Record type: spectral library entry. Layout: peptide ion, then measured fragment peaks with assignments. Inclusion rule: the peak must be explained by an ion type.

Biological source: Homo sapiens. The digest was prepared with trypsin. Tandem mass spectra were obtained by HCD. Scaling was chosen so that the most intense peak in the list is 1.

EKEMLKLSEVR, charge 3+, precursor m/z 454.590
102.055; 0.272 a1
104.053; 0.086 Imm-M
112.087; 0.077 Imm-R-NH3
158.092; 0.129 y1-NH3
175.119; 0.609 y1
185.092; 0.116 b3-H2O 2+
240.134; 0.385 b2-H2O
257.160; 0.130 y2-NH3
258.145; 0.055 b2
274.187; 0.736 y2
366.223; 0.072 y6 2+
369.176; 0.178 b3-H2O
403.229; 0.133 y3
490.262; 0.998 y4
500.216; 0.170 b4-H2O
544.299; 0.066 y9-NH3 2+
552.807; 0.063 y9 2+
585.315; 0.115 b10-H2O 2+
603.345; 1.000 y5
731.439; 0.290 y6
844.519; 0.101 y7
Assignment confidence: 90%

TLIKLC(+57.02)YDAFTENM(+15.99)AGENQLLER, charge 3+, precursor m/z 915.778
101.071; 0.186 Imm-Q
102.055; 0.144 Imm-E
120.081; 1.000 Imm-F
129.066; 0.075 AG internal
133.043; 0.103 Imm-C(cam)
136.076; 0.323 Imm-Y
158.092; 0.081 y1-NH3
175.119; 0.659 y1
187.144; 0.621 a2
197.128; 0.126 b2-H2O
215.139; 0.650 b2
221.129; 0.086 FT-CO internal
231.113; 0.083 FT-H2O internal
242.186; 0.183 IK internal
243.134; 0.067 LE internal
249.123; 0.092 FT internal
262.085; 0.174 NM(+15.99) internal
274.122; 0.068 LC(+57.02) internal
304.161; 0.380 y2
327.130; 0.072 TEN-H2O internal
328.224; 0.140 b3
345.141; 0.086 TEN internal
417.247; 0.379 y3
439.130; 0.157 C(+57.02)YD internal
510.167; 0.087 C(+57.02)YDA internal
530.331; 0.190 y4
569.402; 0.117 b5
658.390; 0.130 y5
729.425; 0.093 b6
772.431; 0.424 y6
901.480; 0.179 y7
941.469; 0.096 y8-NH3
958.495; 0.907 y8
1007.525; 0.070 b8
1012.502; 0.071 y9-NH3
1029.532; 0.616 y9
1078.563; 0.135 b9
1226.612; 0.175 y11-CH4SO
Assignment confidence: 99%